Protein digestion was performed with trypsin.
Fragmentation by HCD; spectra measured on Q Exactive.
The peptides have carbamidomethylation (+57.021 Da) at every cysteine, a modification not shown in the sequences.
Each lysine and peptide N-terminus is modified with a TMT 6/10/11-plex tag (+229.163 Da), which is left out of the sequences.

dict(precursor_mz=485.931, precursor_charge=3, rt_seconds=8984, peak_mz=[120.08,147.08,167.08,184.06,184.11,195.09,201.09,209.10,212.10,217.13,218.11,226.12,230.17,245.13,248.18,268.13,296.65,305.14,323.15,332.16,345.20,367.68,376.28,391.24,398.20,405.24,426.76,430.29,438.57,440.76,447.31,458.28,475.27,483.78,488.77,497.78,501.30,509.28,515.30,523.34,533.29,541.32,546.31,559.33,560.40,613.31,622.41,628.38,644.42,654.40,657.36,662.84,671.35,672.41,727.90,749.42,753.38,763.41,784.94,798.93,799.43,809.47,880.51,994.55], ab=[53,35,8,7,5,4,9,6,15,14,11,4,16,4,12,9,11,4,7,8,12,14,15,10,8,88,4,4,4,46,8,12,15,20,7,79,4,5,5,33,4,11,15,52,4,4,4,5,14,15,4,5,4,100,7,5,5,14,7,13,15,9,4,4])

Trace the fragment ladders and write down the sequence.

The precursor at m/z 485.931 with charge 3+ has a neutral mass of 1454.771 Da.

b series, N-terminal end first, starting from the mass of a proton (1.007):
b1 345.20: +344.19 = D with the terminal +229.16
b2 458.28: +113.08 = L/I
b3 559.33: +101.05 = T
b4 672.41: +113.08 = L/I
b5 809.47: +137.06 = H
b6 880.51: +71.04 = A
b7 994.55: +114.04 = N
How far from the last b ion to MH+ minus water? 443.22 = an unread stretch

Partial sequence: DLTLHAN<443.22>. I and L are not distinguished.

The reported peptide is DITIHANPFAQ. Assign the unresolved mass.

443.22 = PFAQ (calculated 443.217)
Its calculated mass is 1454.772 Da, and the precursor gives 1454.771.

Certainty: 0.99
Fragment annotation:
| m/z | ion |
|---|---|
| 147.08 | y1 +Q |
| 218.11 | y2 +A |
| 345.20 | b1 +D |
| 458.28 | b2 +I |
| 559.33 | b3 +T |
| 672.41 | b4 +I |
| 809.47 | b5 +H |
| 405.24 | b5++ |
| 880.51 | b6 +A |
| 440.76 | b6++ |
| 994.55 | b7 +N |
| 497.78 | b7++ |
| 546.31 | b8++ +P |
| 201.09 | y2-NH3 |
| 541.32 | b3-H2O |
| 654.40 | b4-H2O |
| 488.77 | b7-H2O++ |
| 430.29 | a2 |
| 644.42 | a4 |
| 184.11 | int(NP-CO) |
| 209.10 | int(HA) |
| 212.10 | int(NP) |
| 217.13 | int(PF-CO) |
| 245.13 | int(PF) |
| 323.15 | int(HAN) |
| 120.08 | imm F |
| 230.17 | whole tag |